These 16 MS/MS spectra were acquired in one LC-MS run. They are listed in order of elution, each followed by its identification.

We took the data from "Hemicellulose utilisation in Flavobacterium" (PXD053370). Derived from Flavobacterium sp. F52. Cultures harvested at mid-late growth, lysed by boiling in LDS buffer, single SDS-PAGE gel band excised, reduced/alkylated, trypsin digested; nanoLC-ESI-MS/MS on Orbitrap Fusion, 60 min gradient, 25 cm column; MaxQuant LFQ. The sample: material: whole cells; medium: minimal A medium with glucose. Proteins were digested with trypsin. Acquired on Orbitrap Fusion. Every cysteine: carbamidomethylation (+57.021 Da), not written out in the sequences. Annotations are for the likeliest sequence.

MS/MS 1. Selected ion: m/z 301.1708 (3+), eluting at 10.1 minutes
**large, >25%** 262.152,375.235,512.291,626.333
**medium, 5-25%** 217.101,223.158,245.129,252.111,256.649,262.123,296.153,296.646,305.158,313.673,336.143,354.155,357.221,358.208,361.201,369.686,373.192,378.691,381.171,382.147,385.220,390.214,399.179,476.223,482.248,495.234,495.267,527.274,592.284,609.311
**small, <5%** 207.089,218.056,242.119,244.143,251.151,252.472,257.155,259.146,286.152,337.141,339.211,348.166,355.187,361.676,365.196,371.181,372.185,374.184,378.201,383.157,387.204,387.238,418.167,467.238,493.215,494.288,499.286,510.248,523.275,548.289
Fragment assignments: 262.152 -> y2 +SR | 375.235 -> y3 +L | 512.291 -> y4 +H | 256.649 -> y4(2+) | 626.333 -> y5 +N | 313.673 -> y5(2+) | 387.204 -> y6(2+) +F | 390.214 -> b3 +KFN | 527.274 -> b4 +H | 244.143 -> y2-H2O | 245.129 -> y2-NH3 | 357.221 -> y3-H2O | 358.208 -> y3-NH3 | 494.288 -> y4-H2O | 495.267 -> y4-NH3 | 609.311 -> y5-NH3 | 305.158 -> y5-NH3(2+) | 378.201 -> y6-H2O(2+) | 378.691 -> y6-NH3(2+) | 259.146 -> b2-NH3 | 373.192 -> b3-NH3 | 510.248 -> b4-NH3 | 355.187 -> b6-H2O(2+) | 251.151 -> HL internal | 252.111 -> NH internal | 365.196 -> NHL internal | 399.179 -> FNH internal
Best match: KFNHLSR
Confidence in the match: 99%
PTMs: none; Backbone bonds with an ion: 5 of 6

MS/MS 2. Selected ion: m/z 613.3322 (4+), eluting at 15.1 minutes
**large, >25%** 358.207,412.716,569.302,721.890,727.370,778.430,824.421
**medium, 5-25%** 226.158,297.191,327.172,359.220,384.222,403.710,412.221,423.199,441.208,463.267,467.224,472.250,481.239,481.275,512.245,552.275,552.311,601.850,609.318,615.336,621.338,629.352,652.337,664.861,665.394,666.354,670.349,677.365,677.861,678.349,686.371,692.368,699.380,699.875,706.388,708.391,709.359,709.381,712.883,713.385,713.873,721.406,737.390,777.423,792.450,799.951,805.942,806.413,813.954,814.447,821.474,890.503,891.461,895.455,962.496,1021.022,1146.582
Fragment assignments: 358.207 -> y3 +PNK | 472.250 -> y4 +N | 569.302 -> y5 +P | 670.349 -> y6 +T | 727.370 -> y7 +G | 824.421 -> y8 +P | 412.716 -> y8(2+) | 895.455 -> y9 +A | 1021.022 -> y22(2+) | 665.394 -> b7 | 890.503 -> b10 +PGA | 721.406 -> b16(2+) | 481.275 -> b16(3+) | 778.430 -> b17(2+) +N | 813.954 -> b18(2+) +A | 552.275 -> y5-NH3 | 652.337 -> y6-H2O | 709.359 -> y7-H2O | 806.413 -> y8-H2O | 403.710 -> y8-H2O(2+) | 297.191 -> APK internal | 384.222 -> KPGT internal | 423.199 -> PNPN internal | 441.208 -> PATGN internal | 467.224 -> PGTPN internal | 481.239 -> PGTPGA internal | 512.245 -> PATGNA internal | 552.311 -> PKPATG internal
Best match: IAPKPGTPGAPKPATGNAPGTPNPNK
Confidence in the match: 90%
PTMs: none; Backbone bonds with an ion: 11 of 25

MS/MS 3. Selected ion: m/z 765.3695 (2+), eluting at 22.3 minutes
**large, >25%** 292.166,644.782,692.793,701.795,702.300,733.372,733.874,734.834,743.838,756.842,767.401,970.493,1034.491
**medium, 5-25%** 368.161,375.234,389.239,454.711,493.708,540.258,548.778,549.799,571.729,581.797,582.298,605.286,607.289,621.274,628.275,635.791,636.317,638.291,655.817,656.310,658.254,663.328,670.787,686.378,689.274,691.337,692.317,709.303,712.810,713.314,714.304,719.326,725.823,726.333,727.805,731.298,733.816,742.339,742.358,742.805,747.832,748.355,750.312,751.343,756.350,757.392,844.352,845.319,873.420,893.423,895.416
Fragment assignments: 375.234 -> y3 +SLR | 1034.491 -> y10 | 581.797 -> y11(2+) +K | 663.328 -> y12(2+) +Y | 368.161 -> b3 +GFY | 970.493 -> y10-CH4SO | 549.799 -> y11-CH4SO(2+) | 733.372 -> p-CH4SO(2+) | 733.874 -> p-CH4SO(2+) 13C
Best match: GFYKPM[Oxidation]GVSGDSLR
Confidence in the match: 90%
PTMs: oxidation on M6; Backbone bonds with an ion: 4 of 13

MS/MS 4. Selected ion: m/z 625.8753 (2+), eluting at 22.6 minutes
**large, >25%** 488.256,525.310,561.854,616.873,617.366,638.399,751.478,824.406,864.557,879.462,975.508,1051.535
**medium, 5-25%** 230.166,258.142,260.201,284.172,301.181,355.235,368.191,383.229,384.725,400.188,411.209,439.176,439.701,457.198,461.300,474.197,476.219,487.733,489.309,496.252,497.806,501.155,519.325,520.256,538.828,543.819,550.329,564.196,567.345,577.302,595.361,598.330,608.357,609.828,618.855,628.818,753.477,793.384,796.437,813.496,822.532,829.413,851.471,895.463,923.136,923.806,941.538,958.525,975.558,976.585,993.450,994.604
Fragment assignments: 284.172 -> y2 +HK | 525.310 -> y4 +QL | 638.399 -> y5 +I | 751.478 -> y6 +I | 864.557 -> y7 +L | 258.142 -> b2 +EK | 976.585 -> y8-NH3 | 543.819 -> b9-H2O(2+) | 616.873 -> p-H2O(2+) | 617.366 -> p-NH3(2+)
Best match: EKELIIQLHK
Confidence in the match: 99%
PTMs: none; Backbone bonds with an ion: 6 of 9

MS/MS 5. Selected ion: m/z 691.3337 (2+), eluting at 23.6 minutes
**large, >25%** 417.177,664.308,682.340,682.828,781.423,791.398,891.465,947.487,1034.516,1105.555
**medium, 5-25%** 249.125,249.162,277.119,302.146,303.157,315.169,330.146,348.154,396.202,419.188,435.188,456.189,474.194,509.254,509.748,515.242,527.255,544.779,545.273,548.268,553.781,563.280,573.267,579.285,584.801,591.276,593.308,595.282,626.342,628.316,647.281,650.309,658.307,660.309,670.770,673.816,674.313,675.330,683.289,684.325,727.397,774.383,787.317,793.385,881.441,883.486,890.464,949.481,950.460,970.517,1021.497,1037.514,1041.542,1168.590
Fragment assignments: 791.398 -> y7 | 396.202 -> y7(2+) | 890.464 -> y8 +V | 947.487 -> y9 +G | 1034.516 -> y10 +S | 1105.555 -> y11 +A | 277.119 -> b2 +EF | 348.154 -> b3 +A | 435.188 -> b4 +S | 591.276 -> b6 +GV | 727.397 -> y7-CH4SO | 883.486 -> y9-CH4SO | 970.517 -> y10-CH4SO | 509.254 -> y10-NH3(2+) | 330.146 -> b3-H2O | 417.177 -> b4-H2O | 474.194 -> b5-H2O | 573.267 -> b6-H2O | 674.313 -> b7-H2O | 249.125 -> a2 | 563.280 -> a6 | 682.828 -> p-NH3(2+) | 315.169 -> ASGV internal
Best match: EFASGVTPM[Oxidation]EVAK
Confidence in the match: 90%
PTMs: oxidation on M9; Backbone bonds with an ion: 5 of 12

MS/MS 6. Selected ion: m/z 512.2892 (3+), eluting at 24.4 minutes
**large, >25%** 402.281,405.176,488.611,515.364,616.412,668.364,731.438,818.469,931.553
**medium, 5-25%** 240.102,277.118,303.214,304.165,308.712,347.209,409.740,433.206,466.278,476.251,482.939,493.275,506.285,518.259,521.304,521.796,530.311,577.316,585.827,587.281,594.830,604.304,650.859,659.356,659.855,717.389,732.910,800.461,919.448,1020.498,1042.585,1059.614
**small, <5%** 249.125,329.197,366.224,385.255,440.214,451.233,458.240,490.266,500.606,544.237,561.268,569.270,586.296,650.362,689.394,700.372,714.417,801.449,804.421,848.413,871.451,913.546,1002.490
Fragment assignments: 303.214 -> y2 +KR | 402.281 -> y3 +V | 515.364 -> y4 +L | 616.412 -> y5 +T | 308.712 -> y5(2+) | 731.438 -> y6 +D | 366.224 -> y6(2+) | 818.469 -> y7 +S | 409.740 -> y7(2+) | 931.553 -> y8 +L | 466.278 -> y8(2+) | 1059.614 -> y9 +Q | 530.311 -> y9(2+) | 594.830 -> y10(2+) +E | 668.364 -> y11(2+) +F | 488.611 -> y12(3+) +K | 347.209 -> b3 +AKF | 476.251 -> b4 +E | 604.304 -> b5 +Q | 717.389 -> b6 +L | 804.421 -> b7 +S | 919.448 -> b8 +D | 1020.498 -> b9 +T | 385.255 -> y3-NH3 | 714.417 -> y6-NH3 | 800.461 -> y7-H2O | 801.449 -> y7-NH3 | 913.546 -> y8-H2O | 1042.585 -> y9-NH3 | 521.304 -> y9-H2O(2+) | 521.796 -> y9-NH3(2+) | 585.827 -> y10-H2O(2+) | 659.356 -> y11-H2O(2+) | 659.855 -> y11-NH3(2+) | 329.197 -> b3-H2O | 458.240 -> b4-H2O | 586.296 -> b5-H2O | 587.281 -> b5-NH3 | 700.372 -> b6-NH3 | 1002.490 -> b9-H2O | 689.394 -> a6 | 506.285 -> p-H2O(3+) | 249.125 -> FE-CO internal | 277.118 -> FE internal | 405.176 -> FEQ internal | 518.259 -> FEQL internal
Best match: AKFEQLSDTLVKR
Confidence in the match: 99%
PTMs: none; Backbone bonds with an ion: 11 of 12

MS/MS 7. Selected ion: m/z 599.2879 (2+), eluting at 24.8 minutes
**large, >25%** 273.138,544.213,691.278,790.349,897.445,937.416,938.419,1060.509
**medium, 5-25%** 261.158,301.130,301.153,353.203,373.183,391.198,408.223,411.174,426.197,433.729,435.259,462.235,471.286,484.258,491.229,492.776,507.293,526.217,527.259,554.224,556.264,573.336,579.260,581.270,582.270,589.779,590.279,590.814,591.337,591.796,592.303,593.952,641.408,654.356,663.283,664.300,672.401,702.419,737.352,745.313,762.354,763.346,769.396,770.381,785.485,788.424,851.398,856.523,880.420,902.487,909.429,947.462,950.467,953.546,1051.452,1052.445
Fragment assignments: 261.158 -> y2 +NK | 408.223 -> y3 +F | 507.293 -> y4 +V | 654.356 -> y5 +F | 769.396 -> y6 +D | 897.445 -> y7 +Q | 1060.509 -> y8 +Y | 301.130 -> b2 +HY | 544.213 -> b4 +QD | 691.278 -> b5 +F | 790.349 -> b6 +V | 937.416 -> b7 +F | 1051.452 -> b8 +N | 391.198 -> y3-NH3 | 880.420 -> y7-NH3 | 411.174 -> b3-H2O | 273.138 -> a2 | 663.283 -> a5 | 762.354 -> a6 | 909.429 -> a7 | 590.279 -> p-H2O(2+) | 554.224 -> YQDF internal
Best match: HYQDFVFNK
Confidence in the match: 99%
PTMs: none; Backbone bonds with an ion: 8 of 8

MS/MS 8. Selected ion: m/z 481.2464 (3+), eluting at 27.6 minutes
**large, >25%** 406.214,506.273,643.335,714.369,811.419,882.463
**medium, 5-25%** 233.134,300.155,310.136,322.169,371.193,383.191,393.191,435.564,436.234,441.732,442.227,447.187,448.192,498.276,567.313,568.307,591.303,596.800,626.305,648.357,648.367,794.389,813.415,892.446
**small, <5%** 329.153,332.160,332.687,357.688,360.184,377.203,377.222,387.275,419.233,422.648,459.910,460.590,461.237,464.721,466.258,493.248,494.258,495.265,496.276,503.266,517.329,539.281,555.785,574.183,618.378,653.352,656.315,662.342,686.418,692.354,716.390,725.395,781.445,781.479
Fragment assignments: 393.191 -> y3 +SMR | 506.273 -> y4 +I | 643.335 -> y5 +H | 322.169 -> y5(2+) | 714.369 -> y6 +A | 357.688 -> y6(2+) | 811.419 -> y7 +P | 406.214 -> y7(2+) | 882.463 -> y8 +A | 441.732 -> y8(2+) | 498.276 -> y9(2+) +I | 555.785 -> y10(2+) +D | 591.303 -> y11(2+) +A | 332.160 -> b3 +M[Oxidation]IA | 447.187 -> b4 +D | 626.305 -> y5-NH3 | 794.389 -> y7-NH3 | 383.191 -> b4-CH4SO | 496.276 -> b5-CH4SO | 567.313 -> b6-CH4SO | 233.134 -> a2 | 459.910 -> p-CH4SO(3+) | 300.155 -> IAD internal | 371.193 -> ADIA internal
Best match: M[Oxidation]IADIAPAHISMR
Confidence in the match: 99%
PTMs: oxidation on M1; Backbone bonds with an ion: 9 of 12

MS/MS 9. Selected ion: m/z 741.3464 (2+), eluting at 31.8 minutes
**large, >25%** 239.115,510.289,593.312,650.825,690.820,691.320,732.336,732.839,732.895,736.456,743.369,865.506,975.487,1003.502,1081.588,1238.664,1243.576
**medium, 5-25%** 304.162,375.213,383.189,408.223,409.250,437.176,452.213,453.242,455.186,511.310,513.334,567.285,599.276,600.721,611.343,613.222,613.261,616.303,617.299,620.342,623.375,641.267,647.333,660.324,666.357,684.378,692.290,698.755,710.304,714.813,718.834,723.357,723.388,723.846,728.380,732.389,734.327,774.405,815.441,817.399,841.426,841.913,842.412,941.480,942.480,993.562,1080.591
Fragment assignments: 304.162 -> y2 +ER | 841.426 -> y6 | 1243.576 -> y9 +SEW | 690.820 -> y10(2+) +H | 239.115 -> b2 +TH | 455.186 -> b4 +SE | 641.267 -> b5 +W | 437.176 -> b4-H2O | 732.336 -> p-H2O(2+) | 732.839 -> p-NH3(2+) | 691.320 -> y10(2+) 13C
Best match: THSEWNYFIER
Confidence in the match: 99%
PTMs: none; Backbone bonds with an ion: 5 of 10

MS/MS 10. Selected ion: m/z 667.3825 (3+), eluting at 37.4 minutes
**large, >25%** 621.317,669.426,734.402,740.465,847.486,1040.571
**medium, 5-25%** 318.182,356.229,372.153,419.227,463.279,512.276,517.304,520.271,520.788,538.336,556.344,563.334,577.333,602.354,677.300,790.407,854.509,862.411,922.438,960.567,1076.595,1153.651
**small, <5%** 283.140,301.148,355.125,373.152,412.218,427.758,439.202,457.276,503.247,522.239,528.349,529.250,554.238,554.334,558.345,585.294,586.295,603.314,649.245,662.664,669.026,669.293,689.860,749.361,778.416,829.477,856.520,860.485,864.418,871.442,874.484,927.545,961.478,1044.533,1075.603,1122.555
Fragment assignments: 419.227 -> y4 | 520.271 -> y5 +T | 621.317 -> y6 +T | 734.402 -> y7 +I | 847.486 -> y8 +I | 960.567 -> y9 +I | 1075.603 -> y10 +D | 356.229 -> b3 +KLN | 457.276 -> b4 +T | 556.344 -> b5 +V | 669.426 -> b6 +I | 740.465 -> b7 +A | 854.509 -> b8 +N | 427.758 -> b8(2+) | 463.279 -> b9(2+) +A | 1040.571 -> b10 +D | 520.788 -> b10(2+) | 1153.651 -> b11 +I | 577.333 -> b11(2+) | 301.148 -> y3-NH3 | 503.247 -> y5-NH3 | 603.314 -> y6-H2O | 829.477 -> y8-H2O | 538.336 -> b5-H2O | 512.276 -> b10-NH3(2+) | 528.349 -> a5 | 372.153 -> ANAD internal
Best match: KLNTVIANADIIITTTGNK
Confidence in the match: 99%
PTMs: none; Backbone bonds with an ion: 13 of 18

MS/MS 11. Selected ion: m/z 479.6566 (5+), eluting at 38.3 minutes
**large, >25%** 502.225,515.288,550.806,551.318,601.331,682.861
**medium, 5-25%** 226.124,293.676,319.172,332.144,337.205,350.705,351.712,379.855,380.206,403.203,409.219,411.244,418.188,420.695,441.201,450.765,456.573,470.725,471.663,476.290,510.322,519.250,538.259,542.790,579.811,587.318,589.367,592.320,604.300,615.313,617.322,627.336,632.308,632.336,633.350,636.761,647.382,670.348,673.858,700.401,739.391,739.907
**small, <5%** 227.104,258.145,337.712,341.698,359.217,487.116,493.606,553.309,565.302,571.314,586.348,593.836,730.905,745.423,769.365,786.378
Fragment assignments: 450.765 -> y7(2+) | 515.288 -> y8(2+) +E | 550.806 -> y9(2+) +A | 601.331 -> y10(2+) +T | 682.861 -> y11(2+) +Y | 519.250 -> b4 | 632.336 -> b5 +I | 745.423 -> b6 +I | 411.244 -> y3-NH3 | 592.320 -> y10-H2O(2+) | 673.858 -> y11-H2O(2+) | 502.225 -> b4-NH3 | 615.313 -> b5-NH3
Best match: QFKDIIGDIYTAEVHHVRPR
Confidence in the match: 90%
PTMs: none; Backbone bonds with an ion: 8 of 19

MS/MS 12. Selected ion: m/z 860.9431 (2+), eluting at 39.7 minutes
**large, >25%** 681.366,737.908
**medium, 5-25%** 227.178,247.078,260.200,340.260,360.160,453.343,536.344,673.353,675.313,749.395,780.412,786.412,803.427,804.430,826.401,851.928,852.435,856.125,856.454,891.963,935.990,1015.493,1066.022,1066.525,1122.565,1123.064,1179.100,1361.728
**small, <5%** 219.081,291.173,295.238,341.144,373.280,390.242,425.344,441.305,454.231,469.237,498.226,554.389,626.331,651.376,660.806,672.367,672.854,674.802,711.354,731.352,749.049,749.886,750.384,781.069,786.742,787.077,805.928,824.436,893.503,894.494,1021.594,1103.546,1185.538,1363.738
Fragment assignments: 260.200 -> y2 +LK | 373.280 -> y3 +I | 536.344 -> y4 +Y | 651.376 -> y5 +D | 780.412 -> y6 +E | 893.503 -> y7 +L | 1021.594 -> y8 +K | 1361.728 -> y11 +PNE | 681.366 -> y11(2+) | 737.908 -> y12(2+) +I | 803.427 -> y13(2+) +M | 247.078 -> b2 +DM | 360.160 -> b3 +I | 1185.538 -> b10 | 674.802 -> b11(2+) +Y | 731.352 -> b12(2+) +I | 672.367 -> y11-H2O(2+) | 672.854 -> y11-NH3(2+) | 219.081 -> a2 | 851.928 -> p-H2O(2+) | 852.435 -> p-NH3(2+) | 341.144 -> PNE internal | 454.231 -> IPNE internal | 469.237 -> PNEK internal | 673.353 -> y11-NH3(2+) 13C
Best match: DMIPNEKLEDYILK
Confidence in the match: 99%
PTMs: none; Backbone bonds with an ion: 10 of 13

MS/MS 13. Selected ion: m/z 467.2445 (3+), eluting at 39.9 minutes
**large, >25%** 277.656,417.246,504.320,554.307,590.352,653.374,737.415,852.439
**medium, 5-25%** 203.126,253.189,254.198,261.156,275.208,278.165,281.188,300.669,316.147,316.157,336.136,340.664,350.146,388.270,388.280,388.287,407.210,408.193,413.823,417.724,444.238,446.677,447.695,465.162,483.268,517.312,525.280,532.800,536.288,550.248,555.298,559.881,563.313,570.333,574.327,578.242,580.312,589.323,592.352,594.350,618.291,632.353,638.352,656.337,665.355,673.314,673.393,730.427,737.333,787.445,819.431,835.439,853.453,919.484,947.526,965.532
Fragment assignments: 275.208 -> y2 +KK | 388.287 -> y3 +L | 590.352 -> y5 +SD | 737.415 -> y6 +F | 852.439 -> y7 +D | 965.532 -> y8 +I | 483.268 -> y8(2+) | 532.800 -> y9(2+) +V | 336.136 -> b3 +FGM | 417.724 -> y7-H2O(2+) | 947.526 -> y8-H2O | 589.323 -> y10-H2O(2+) | 316.147 -> SDL internal | 465.162 -> DFSD internal
Best match: FGMVIDFSDLKK
Confidence in the match: 99%
PTMs: none; Backbone bonds with an ion: 7 of 11

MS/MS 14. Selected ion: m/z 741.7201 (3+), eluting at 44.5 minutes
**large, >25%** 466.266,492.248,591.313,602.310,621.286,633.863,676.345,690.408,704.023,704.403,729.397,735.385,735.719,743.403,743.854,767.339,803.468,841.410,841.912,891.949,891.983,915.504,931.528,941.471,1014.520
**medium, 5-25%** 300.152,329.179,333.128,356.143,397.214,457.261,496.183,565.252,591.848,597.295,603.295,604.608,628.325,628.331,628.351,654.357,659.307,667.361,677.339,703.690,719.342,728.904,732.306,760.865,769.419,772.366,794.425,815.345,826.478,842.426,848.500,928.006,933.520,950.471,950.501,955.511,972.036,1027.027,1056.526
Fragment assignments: 492.248 -> y4 | 591.313 -> y5 +V | 704.403 -> y6 +L | 803.468 -> y7 +V | 931.528 -> y8 +Q | 466.266 -> y8(2+) | 728.904 -> y13(2+) | 767.339 -> b7 | 457.261 -> y8-H2O(2+) | 735.719 -> p-H2O(3+) | 496.183 -> YNAM[Oxidation] internal
Best match: ASIYNAM[Oxidation]PIESVQVLVDVMK
Confidence in the match: 90%
PTMs: oxidation on M7; Backbone bonds with an ion: 6 of 19

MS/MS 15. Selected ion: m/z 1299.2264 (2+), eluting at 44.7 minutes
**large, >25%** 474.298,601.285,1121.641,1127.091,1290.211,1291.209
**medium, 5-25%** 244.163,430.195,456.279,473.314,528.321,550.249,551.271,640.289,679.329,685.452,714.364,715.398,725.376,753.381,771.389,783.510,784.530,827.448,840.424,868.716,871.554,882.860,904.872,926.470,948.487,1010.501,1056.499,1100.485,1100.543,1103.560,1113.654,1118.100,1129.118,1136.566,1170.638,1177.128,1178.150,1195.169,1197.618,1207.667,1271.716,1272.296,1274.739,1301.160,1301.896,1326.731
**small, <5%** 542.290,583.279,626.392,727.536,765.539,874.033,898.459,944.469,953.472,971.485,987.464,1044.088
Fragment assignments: 473.314 -> y4 | 685.452 -> y6 +LV | 784.530 -> y7 +V | 871.554 -> y8 +S | 1113.654 -> y10 +NQ | 1271.716 -> y12 +SA | 1178.150 -> y22(2+) | 601.285 -> b5 | 771.389 -> b7 +GI | 1100.543 -> b10 +ITD | 1326.731 -> b12 +IL | 1127.091 -> b21(2+) | 456.279 -> y4-NH3 | 583.279 -> b5-H2O | 640.289 -> b6-H2O | 753.381 -> b7-H2O | 898.459 -> b17-H2O(2+) | 948.487 -> b18-NH3(2+) | 1118.100 -> b21-H2O(2+) | 1290.211 -> p-H2O(2+)
Best match: EIDKDGIITDILSANQSVLVQVVK
Confidence in the match: 90%
PTMs: none; Backbone bonds with an ion: 11 of 23

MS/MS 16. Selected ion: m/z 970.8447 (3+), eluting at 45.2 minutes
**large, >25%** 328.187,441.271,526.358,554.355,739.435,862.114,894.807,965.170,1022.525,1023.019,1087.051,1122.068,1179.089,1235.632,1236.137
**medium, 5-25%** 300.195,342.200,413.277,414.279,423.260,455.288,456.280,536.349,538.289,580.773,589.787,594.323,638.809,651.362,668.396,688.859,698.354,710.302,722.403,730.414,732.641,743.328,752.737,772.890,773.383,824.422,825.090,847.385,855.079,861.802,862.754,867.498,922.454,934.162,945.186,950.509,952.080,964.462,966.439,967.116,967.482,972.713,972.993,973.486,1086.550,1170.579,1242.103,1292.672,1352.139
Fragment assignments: 594.323 -> y5 | 580.773 -> y10(2+) | 772.890 -> y14(2+) | 1022.525 -> y19(2+) | 1086.550 -> y20(2+) +Q | 1122.068 -> y21(2+) +A | 1179.089 -> y22(2+) +N | 1235.632 -> y23(2+) +L | 894.807 -> y25(3+) +VL | 328.187 -> b3 +LDV | 441.271 -> b4 +L | 554.355 -> b5 +L | 668.396 -> b6 +N | 739.435 -> b7 +A | 867.498 -> b8 +Q | 1170.579 -> y22-NH3(2+) | 423.260 -> b4-H2O | 536.349 -> b5-H2O | 722.403 -> b7-NH3 | 300.195 -> a3 | 413.277 -> a4 | 526.358 -> a5 | 965.170 -> p-NH3(3+) | 1023.019 -> y19(2+) 13C | 1087.051 -> y20(2+) 13C | 1236.137 -> y23(2+) 13C
Best match: LDVLLNAQTVDALSALIHEDNAYNIGK
Confidence in the match: 90%
PTMs: none; Backbone bonds with an ion: 10 of 26